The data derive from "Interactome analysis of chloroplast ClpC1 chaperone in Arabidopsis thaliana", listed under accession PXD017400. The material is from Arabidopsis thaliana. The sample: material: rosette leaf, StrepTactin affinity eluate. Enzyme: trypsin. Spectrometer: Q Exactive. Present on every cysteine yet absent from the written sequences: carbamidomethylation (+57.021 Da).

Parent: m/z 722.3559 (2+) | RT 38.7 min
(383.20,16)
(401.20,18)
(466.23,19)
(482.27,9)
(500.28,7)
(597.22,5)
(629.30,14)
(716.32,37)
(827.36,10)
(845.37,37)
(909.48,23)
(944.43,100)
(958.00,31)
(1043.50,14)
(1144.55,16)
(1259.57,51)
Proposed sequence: ALDTVVESYFDGK
Confidence: confident
PTMs: none | Chemical formula: C65H98N14O23 | Intensity explained: 83% | Backbone bonds with an ion: 8 of 12 | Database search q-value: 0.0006
Peaks accounted for:
383.20 b4-18
401.20 b4
466.23 y4
500.28 b5
629.30 y5
716.32 y6
827.36 y7-18
845.37 y7
944.43 y8
1043.50 y9
1144.55 y10
1259.57 y11